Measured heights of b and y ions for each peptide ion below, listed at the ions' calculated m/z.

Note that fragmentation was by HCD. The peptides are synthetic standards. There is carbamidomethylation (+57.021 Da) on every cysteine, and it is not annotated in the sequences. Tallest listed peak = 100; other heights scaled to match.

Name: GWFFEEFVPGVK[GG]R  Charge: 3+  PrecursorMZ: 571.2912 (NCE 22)
175.119(2) "y1"
244.108(50) "b2"
335.703(73) "y5²⁺"
385.238(4) "y6²⁺"
391.176(10) "b3"
417.257(2) "y2"
523.293(2) "y8²⁺"
538.245(2) "b4"
573.347(4) "y4"
587.814(7) "y9²⁺"
661.349(24) "y10²⁺"
667.287(2) "b5"
670.399(100) "y5"
734.883(65) "y11²⁺"
769.468(5) "y6"
796.330(8) "b6"
943.398(21) "b7"
1042.467(7) "b8"
1045.579(3) "y8"

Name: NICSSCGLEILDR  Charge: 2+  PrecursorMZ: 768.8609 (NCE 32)
175.119(30) "y1"
228.134(30) "b2"
290.146(9) "y2"
388.165(18) "b3"
403.230(20) "y3"
516.314(21) "y4"
645.357(23) "y5"
655.297(3) "y11²⁺"
758.441(12) "y6"
815.462(42) "y7"
975.493(35) "y8"
1062.525(46) "y9"
1149.557(64) "y10"
1309.588(100) "y11"

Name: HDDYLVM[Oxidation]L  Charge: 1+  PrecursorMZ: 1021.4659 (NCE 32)
253.093(32) "b2"
279.137(9) "y2"
368.120(42) "b3"
378.206(5) "y3"
531.183(76) "b4"
644.267(100) "b5"
743.336(58) "b6"
890.371(13) "b7"

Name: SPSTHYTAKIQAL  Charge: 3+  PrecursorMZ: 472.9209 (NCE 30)
132.102(49) "y1"
185.092(38) "b2"
203.139(31) "y2"
255.619(8) "b5²⁺"
331.198(12) "y3"
423.193(28) "b8²⁺"
510.231(19) "b5"
522.795(40) "y9²⁺"
572.377(7) "y5"
573.319(10) "y10²⁺"
616.835(100) "y11²⁺"
643.414(28) "y6"
665.362(49) "y12²⁺"
744.461(40) "y7"
845.379(8) "b8"
907.525(23) "y8"

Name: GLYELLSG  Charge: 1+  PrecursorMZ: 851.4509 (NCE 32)
163.071(8) "y2"
171.113(8) "b2"
276.155(8) "y3"
334.176(68) "b3"
463.219(100) "b4"
576.303(55) "b5"
689.387(8) "b6"
776.419(3) "b7"